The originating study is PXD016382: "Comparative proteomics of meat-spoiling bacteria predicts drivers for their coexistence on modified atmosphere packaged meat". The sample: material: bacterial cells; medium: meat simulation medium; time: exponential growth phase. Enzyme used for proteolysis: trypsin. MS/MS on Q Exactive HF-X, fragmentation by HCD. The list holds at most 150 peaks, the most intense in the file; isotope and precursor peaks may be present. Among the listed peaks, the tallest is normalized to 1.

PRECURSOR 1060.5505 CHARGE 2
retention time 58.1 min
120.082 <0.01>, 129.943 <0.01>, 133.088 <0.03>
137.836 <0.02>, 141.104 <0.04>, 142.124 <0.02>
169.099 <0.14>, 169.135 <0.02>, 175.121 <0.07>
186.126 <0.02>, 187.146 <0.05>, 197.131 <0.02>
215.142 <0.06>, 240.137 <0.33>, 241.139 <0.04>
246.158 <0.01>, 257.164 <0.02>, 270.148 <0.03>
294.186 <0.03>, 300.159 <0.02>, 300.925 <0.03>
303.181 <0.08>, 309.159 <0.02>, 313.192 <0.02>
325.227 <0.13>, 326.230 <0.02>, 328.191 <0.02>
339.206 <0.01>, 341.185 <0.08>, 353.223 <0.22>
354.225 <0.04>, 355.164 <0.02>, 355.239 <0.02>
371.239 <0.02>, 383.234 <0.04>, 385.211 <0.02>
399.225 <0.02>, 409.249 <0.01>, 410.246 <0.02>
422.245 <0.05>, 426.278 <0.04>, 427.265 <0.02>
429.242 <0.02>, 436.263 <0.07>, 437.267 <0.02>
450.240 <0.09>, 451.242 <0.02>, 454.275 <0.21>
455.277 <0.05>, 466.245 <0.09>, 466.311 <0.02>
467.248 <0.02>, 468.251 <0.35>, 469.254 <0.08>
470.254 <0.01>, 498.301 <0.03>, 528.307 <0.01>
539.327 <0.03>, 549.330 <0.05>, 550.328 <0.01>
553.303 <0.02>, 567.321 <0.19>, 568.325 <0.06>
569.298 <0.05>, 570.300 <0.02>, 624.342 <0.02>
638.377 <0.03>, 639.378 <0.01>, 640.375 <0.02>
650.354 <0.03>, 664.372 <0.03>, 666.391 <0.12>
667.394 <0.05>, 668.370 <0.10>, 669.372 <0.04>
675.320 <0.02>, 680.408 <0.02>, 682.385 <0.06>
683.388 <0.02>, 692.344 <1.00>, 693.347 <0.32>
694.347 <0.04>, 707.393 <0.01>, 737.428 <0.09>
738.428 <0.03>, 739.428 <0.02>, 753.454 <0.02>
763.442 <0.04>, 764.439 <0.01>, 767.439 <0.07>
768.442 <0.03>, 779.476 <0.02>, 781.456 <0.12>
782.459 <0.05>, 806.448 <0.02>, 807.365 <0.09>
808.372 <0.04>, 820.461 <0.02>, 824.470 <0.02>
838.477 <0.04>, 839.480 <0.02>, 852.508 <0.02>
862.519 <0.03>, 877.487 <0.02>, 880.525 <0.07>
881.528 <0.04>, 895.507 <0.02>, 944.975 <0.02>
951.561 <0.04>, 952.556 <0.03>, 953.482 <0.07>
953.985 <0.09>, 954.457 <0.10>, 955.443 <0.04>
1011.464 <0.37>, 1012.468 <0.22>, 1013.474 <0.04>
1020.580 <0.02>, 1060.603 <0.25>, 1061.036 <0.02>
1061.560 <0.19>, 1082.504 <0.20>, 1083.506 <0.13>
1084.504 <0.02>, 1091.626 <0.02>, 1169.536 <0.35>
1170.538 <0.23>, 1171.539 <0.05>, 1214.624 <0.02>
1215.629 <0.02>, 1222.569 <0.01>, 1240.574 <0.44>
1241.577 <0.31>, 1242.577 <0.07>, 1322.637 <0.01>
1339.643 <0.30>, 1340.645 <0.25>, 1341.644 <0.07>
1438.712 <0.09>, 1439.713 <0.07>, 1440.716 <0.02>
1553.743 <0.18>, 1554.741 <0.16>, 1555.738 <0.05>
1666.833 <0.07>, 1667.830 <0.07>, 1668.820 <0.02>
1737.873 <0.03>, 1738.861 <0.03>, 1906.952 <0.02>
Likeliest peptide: ITPAAIDVVASAGFDPEYGAR (confidence 99%)
PTMs: none
Intensity explained: 78%
Cleavages seen: 16 of 20
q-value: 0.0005
Order taken from the database: I1-T2, P3-A4, G13-F14, P16-E17
Peak identities:
y(1)	175.121
y(2)	246.158
y(3)	303.181
y(4)	466.245
y(6)	692.344
y(7)	807.365
y(9)	1011.464
y(10)	1082.504
y(11)	1169.536
y(12)	1240.574
y(13)	1339.643
y(14)	1438.712
y(15)	1553.743
y(16)	1666.833
y(17)	1737.873
y(19)^2	953.482
b(2)	215.142
b(4)	383.234
b(5)	454.275
b(7)	682.385
b(8)	781.456
b(9)	880.525
b(10)	951.561
y(6)-17	675.320
y(12)-18	1222.569
y(19)-17^2	944.975
b(2)-18	197.131
b(3)-18	294.186
b(5)-18	436.263
b(7)-18	664.372
b(8)-18	763.442
b(9)-18	862.519
b(11)-18	1020.580
b(12)-18	1091.626
a(2)	187.146
a(4)	355.239
a(5)	426.278
internal-PA-28	141.104
internal-PA	169.099
internal-PAA	240.137
internal-TPA	270.148
internal-AID	300.159
internal-IDV	328.191
internal-TPAA	341.185
internal-PAAI	353.223
internal-DVVA	385.211
internal-PAAID	468.251
internal-PAAIDV	567.321
imm F	120.082
internal-PAA M+1	241.139
internal-PAAI M+1	354.225
b(5)-18 M+1	437.267
b(5) M+1	455.277
y(4) M+1	467.248
internal-PAAID M+1	469.254
internal-PAAID M+2	470.254
internal-PAAIDV M+1	568.325
b(7) M+1	683.388
y(6) M+1	693.347
y(6) M+2	694.347
b(8)-18 M+1	764.439
b(8) M+1	782.459
y(7) M+1	808.372
b(9) M+1	881.528
b(10) M+1	952.556
y(19)^2 M+1	953.985
y(9) M+1	1012.468
y(9) M+2	1013.474
y(10) M+1	1083.506
y(10) M+2	1084.504
y(11) M+1	1170.538
y(11) M+2	1171.539
y(12) M+1	1241.577
y(12) M+2	1242.577
y(13) M+1	1340.645
y(13) M+2	1341.644
y(14) M+1	1439.713
y(14) M+2	1440.716
y(15) M+1	1554.741
y(15) M+2	1555.738
y(16) M+1	1667.830
y(16) M+2	1668.820
y(17) M+1	1738.861